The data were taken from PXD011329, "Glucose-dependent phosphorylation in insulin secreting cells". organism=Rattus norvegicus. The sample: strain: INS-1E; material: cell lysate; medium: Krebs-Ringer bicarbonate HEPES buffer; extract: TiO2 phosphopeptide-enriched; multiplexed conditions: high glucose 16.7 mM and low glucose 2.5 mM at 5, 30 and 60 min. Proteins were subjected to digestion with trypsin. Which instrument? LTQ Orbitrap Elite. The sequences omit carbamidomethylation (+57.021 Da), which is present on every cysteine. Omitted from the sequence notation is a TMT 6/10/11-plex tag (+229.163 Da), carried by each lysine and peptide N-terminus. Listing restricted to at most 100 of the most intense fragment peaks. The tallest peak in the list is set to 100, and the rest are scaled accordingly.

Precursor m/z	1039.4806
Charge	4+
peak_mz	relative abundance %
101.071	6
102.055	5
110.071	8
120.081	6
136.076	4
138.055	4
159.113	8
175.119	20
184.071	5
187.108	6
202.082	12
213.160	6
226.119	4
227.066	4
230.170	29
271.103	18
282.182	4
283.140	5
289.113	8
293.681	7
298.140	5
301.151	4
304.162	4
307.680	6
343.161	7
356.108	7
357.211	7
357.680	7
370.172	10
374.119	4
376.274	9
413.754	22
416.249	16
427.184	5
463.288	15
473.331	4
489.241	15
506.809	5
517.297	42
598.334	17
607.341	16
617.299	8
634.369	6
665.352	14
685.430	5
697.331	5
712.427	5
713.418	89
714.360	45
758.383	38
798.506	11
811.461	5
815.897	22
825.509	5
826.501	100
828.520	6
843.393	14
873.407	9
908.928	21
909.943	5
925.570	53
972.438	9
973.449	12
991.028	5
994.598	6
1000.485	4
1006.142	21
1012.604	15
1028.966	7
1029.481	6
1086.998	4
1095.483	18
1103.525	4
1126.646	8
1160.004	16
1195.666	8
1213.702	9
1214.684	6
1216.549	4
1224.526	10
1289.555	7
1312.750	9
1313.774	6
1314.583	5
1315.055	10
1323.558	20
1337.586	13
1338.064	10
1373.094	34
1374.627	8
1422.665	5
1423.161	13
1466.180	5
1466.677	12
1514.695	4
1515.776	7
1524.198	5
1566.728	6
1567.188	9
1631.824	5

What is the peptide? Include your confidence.
WTPVIVSNSVVS(ph)EEEDEEADDGEKEEPQGQER [98%]

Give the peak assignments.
{"y1": 175.12, "y2": 304.16, "y4": 489.24, "y5": 617.30, "y6²⁺": 357.68, "y7": 843.39, "y8": 972.44, "y9²⁺": 665.35, "y11²⁺": 758.38, "y12²⁺": 815.90, "y13²⁺": 873.41, "y14²⁺": 908.93, "y15²⁺": 973.45, "y17²⁺": 1095.48, "y18²⁺": 1160.00, "y19²⁺": 1224.53, "b1": 416.25, "b2": 517.30, "b4": 713.42, "b5": 826.50, "b6": 925.57, "b7": 1012.60, "b8": 1126.65, "b10": 1312.75, "y6-NH3": 697.33, "y16-H2O²⁺": 1028.97, "y21-H3PO4²⁺": 1323.56, "y22-H3PO4²⁺": 1373.09, "b7-H2O": 994.60, "b9-H2O": 1195.67, "a5": 798.51, "VS-CO internal": 159.11, "SN-H2O internal": 184.07, "VS internal": 187.11, "SN internal": 202.08, "VI internal": 213.16, "PQ internal": 226.12, "SNS-H2O internal": 271.10, "PQG internal": 283.14, "SNS internal": 289.11, "VSN internal": 301.15, "EED-H2O internal": 356.11, "EED internal": 374.12, "immonium Q": 101.07, "immonium E": 102.06, "whole tag": 230.17}

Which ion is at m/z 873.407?
The peak at m/z 873.407 is the ion y13²⁺, which here means the last 13 residues (DDGEKEEPQGQER), charge 2+.

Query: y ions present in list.
y1, y2, y4, y5, y6, y7, y8, y9, y11, y12, y13, y14, y15, y17, y18 and y19.